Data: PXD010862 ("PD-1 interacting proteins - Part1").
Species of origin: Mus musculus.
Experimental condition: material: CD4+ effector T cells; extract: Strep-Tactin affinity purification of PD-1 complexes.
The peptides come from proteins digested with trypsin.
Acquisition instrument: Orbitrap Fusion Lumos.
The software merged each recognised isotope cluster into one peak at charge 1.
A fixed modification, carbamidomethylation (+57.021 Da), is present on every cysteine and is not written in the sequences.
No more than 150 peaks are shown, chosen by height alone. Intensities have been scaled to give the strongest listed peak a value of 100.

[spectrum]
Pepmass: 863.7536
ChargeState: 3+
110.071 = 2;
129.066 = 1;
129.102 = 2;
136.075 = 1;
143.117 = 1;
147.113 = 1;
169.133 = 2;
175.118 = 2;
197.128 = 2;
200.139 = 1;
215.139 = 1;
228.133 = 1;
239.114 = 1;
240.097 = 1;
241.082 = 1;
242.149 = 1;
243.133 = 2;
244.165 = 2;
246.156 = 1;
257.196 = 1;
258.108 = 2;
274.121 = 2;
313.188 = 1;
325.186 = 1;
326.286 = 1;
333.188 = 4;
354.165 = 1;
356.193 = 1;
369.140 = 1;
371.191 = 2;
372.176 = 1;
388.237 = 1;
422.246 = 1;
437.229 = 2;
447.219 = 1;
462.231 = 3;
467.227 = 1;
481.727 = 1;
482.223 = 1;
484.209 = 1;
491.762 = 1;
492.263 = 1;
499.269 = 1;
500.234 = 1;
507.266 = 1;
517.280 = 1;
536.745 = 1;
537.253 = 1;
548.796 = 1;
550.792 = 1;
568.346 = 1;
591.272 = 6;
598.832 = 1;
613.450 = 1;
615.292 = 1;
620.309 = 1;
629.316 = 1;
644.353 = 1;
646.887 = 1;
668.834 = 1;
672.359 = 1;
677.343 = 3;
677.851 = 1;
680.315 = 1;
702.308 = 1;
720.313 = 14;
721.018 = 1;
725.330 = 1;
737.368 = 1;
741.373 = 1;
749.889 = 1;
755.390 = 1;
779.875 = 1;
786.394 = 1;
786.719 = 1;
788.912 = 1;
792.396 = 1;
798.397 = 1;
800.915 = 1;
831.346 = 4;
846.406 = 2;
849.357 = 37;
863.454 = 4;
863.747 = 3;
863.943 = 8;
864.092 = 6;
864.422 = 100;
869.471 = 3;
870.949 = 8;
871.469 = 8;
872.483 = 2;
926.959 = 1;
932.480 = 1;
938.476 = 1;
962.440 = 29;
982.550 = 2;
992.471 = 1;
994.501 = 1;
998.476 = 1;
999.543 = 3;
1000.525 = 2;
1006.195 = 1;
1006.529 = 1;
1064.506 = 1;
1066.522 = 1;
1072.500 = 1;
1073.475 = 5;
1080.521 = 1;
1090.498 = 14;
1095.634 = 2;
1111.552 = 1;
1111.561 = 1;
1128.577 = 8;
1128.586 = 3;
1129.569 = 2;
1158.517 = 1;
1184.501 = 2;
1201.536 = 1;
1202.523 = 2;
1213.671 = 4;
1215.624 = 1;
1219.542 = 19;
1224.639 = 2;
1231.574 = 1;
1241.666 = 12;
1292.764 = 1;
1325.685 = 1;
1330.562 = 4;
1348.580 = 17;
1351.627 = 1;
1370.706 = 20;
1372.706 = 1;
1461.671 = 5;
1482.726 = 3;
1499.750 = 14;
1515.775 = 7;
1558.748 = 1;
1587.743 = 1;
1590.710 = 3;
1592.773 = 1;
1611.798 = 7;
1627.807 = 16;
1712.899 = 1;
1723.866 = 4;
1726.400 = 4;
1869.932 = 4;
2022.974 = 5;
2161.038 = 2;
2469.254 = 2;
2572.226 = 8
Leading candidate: KKMQQNIQELEEQLEEEESAR, probability 0.99
Modifications: none | Formula: C106H177N31O42S | Theoretical neutral mass: 2588.2388 Da | Intensity explained: 55% | Bonds covered: 16 of 20 | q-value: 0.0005 | Source protein: Myosin-9 (Myh9, Q8VDD5) | Residues: 939-959 | Organism: Mus musculus | Observed mass: 2588.239 Da | Order taken from the database: N6-Q8
Annotation: 129.102 = b2++ | 175.118 = y1+ | 200.139 = internal-NI-CO | 215.139 = internal-EL-CO | 228.133 = internal-NI | 240.097 = internal-QE-H2O | 242.149 = internal-IQ | 243.133 = internal-EL | 246.156 = y2+ | 257.196 = b2+ | 258.108 = internal-QE | 333.188 = y3+ | 354.165 = internal-ELE-H2O | 356.193 = internal-QNI | 371.191 = b6-NH3++ | 372.176 = internal-ELE | 388.237 = b3+ | 462.231 = y4+ | 481.727 = y8++ | 491.762 = b8-NH3++ | 492.263 = b8-NH3++ isotope | 499.269 = b4-NH3+ | 500.234 = internal-QELE | 536.745 = y9-H2O++ | 591.272 = y5+ | 644.353 = b5+ | 677.343 = b11-NH3++ | 702.308 = y6-H2O+ | 720.313 = y6+ | 741.373 = b6-NH3+ | 831.346 = y7-H2O+ | 849.357 = y7+ | 863.747 = precursor+++ | 870.949 = b14++ | 926.959 = b15-NH3++ | 962.440 = y8+ | 999.543 = b8+ | 1064.506 = b17++ | 1073.475 = y9-NH3+ | 1090.498 = y9+ | 1111.552 = b9-NH3+ | 1128.586 = b9+ | 1158.517 = y19-NH3++ | 1201.536 = y10-H2O+ | 1202.523 = y10-NH3+ | 1213.671 = a10+ | 1219.542 = y10+ | 1224.639 = b10-NH3+ | 1241.666 = b10+ | 1330.562 = y11-H2O+ | 1348.580 = y11+ | 1370.706 = b11+ | 1461.671 = y12+ | 1482.726 = b12-NH3+ | 1499.750 = b12+ | 1590.710 = y13+ | 1627.807 = b13+ | 1723.866 = b14-NH3+ | 1869.932 = b15+